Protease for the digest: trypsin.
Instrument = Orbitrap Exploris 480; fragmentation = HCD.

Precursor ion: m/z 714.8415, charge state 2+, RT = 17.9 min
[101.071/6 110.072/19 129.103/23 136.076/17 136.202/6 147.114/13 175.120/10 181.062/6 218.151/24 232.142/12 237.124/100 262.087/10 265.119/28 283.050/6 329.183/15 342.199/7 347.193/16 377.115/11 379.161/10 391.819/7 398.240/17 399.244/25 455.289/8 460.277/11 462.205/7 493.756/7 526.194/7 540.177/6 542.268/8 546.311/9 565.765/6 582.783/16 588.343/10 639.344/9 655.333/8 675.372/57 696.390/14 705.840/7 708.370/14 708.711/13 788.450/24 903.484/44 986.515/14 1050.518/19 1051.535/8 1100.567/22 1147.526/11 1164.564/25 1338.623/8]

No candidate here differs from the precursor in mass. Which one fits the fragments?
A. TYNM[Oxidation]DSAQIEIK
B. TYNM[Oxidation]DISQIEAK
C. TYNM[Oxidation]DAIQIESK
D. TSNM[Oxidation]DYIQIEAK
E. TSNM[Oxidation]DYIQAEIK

B. Matched b and y ion counts: 9 for A, 14 for B, 9 for C, 5 for D and 3 for E.

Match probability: 0.99
Ions assigned: 237.124 a2, 675.372 y6, 903.484 y8, 265.119 b2, 1164.564 y10, 218.151 y2, 788.450 y7, 129.103 y1-H2O, 1100.567 y10-CH4SO, 1050.518 y9, 136.076 imm(Y), 582.783 y10++, 347.193 y3, 329.183 y3-H2O, 986.515 y9-CH4SO, 147.114 y1, 460.277 y4, 377.115 internal NM[Oxidation]D, 1147.526 y10-NH3, 588.343 y5, 262.087 internal NM[Oxidation], 379.161 b3, 526.194 b4, 705.840 p-H2O++, 540.177 internal YNM[Oxidation]D, 101.071 imm(Q)